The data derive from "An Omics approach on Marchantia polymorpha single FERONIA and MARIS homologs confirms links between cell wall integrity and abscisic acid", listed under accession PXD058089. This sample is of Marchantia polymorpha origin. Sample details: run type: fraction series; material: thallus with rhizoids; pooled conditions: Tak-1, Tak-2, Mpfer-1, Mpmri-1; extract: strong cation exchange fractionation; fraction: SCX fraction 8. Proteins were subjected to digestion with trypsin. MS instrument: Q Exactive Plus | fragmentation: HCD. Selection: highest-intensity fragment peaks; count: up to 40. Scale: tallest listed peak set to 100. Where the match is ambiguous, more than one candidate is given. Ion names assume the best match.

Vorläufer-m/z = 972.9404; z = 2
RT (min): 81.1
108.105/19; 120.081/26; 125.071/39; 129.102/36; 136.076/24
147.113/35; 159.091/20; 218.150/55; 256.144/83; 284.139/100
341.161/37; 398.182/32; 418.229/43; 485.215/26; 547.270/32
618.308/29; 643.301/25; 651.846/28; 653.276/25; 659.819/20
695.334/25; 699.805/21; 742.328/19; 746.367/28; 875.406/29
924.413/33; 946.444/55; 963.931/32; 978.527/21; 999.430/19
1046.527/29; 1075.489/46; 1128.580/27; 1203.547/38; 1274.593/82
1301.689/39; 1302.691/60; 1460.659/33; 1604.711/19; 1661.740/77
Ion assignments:
147.113 → y1 +K
218.150 → y2 +A
418.229 → y4 +AE
547.270 → y5 +E
618.308 → y6 +A
746.367 → y7 +Q
875.406 → y8 +E
946.444 → y9 +A
1075.489 → y10 +E
1203.547 → y11 +Q
1274.593 → y12 +A
1460.659 → y13 +W
1604.711 → y15 +GS
1661.740 → y16 +G
924.413 → y17++ +W
284.139 → b2 +PW
341.161 → b3 +G
398.182 → b4 +G
485.215 → b5 +S
742.328 → b7 +WA
999.430 → b9 +QE
129.102 → y1-H2O
653.276 → b6-H2O
256.144 → a2
963.931 → parent-H2O++
159.091 → imm. W
Shortlist: {"PWGGSWAQEAEQAEAEAK": "very high"}
Mods: none | Elemental formula: C85H121N23O30 | Precursor error: +0.7 ppm | Share of listed intensity explained: 72% | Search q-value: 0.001 | Protein's organism: Marchantia polymorpha | Observed mass: 1943.866 Da | Order taken from the database: A15-E16